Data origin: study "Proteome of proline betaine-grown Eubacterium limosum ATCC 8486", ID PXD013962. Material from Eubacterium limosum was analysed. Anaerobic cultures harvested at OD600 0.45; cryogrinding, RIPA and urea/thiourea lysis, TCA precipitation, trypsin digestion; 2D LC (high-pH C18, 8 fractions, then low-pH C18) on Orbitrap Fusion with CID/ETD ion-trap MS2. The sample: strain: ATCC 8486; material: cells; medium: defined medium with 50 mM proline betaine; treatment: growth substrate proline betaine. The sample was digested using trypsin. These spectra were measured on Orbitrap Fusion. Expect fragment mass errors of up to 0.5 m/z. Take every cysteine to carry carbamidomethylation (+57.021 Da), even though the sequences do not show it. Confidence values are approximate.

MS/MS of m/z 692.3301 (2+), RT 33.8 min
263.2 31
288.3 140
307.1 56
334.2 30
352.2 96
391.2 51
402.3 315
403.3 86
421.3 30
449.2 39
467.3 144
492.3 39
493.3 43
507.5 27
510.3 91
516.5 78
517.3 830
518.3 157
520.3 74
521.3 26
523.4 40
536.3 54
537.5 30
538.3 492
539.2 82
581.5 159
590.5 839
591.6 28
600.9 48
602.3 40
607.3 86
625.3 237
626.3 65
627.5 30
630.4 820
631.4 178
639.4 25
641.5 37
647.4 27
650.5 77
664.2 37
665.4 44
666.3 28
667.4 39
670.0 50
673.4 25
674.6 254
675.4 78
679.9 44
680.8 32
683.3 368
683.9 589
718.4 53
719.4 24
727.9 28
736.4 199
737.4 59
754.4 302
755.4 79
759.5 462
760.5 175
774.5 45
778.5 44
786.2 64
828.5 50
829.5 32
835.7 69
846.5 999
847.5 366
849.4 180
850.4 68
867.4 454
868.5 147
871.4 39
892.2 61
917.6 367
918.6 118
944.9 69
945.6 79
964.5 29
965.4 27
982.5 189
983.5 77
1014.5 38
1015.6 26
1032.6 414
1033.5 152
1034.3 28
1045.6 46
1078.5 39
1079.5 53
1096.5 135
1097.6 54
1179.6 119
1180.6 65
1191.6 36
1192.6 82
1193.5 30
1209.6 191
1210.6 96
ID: GFFDASELDNLR, probability 0.99
PTMs: none
Mass error: -0.7 ppm
Matched intensity: 80%
Bonds covered: 10 of 11
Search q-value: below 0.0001
Marked peaks:
- y2, 288.3
- b3-H2O, 334.2
- b3, 352.2
- y3, 402.3
- y3 M+1, 403.3
- b4-H2O, 449.2
- b4, 467.3
- a5, 510.3
- y4, 517.3
- y4 M+1, 518.3
- b5-H2O, 520.3
- b5, 538.3
- b5 M+1, 539.2
- y10-H2O++, 581.5
- y10++, 590.5
- b6-H2O, 607.3
- b6, 625.3
- b6 M+1, 626.3
- y5, 630.4
- y5 M+1, 631.4
- parent-H2O++, 683.3
- b7-H2O, 736.4
- b7-H2O M+1, 737.4
- b7, 754.4
- b7 M+1, 755.4
- y6, 759.5
- y6 M+1, 760.5
- y7-H2O, 828.5
- y7, 846.5
- y7 M+1, 847.5
- b8-H2O, 849.4
- b8-H2O M+1, 850.4
- b8, 867.4
- b8 M+1, 868.5
- y8, 917.6
- y8 M+1, 918.6
- b9-H2O, 964.5
- b9, 982.5
- b9 M+1, 983.5
- y9-H2O, 1014.5
- y9, 1032.6
- y9 M+1, 1033.5
- b10-H2O, 1078.5
- b10-NH3, 1079.5
- b10, 1096.5
- b10 M+1, 1097.6
- y10, 1179.6
- y10 M+1, 1180.6
- b11-H2O, 1191.6
- b11-NH3, 1192.6
- b11-NH3 M+1, 1193.5
- b11, 1209.6
- b11 M+1, 1210.6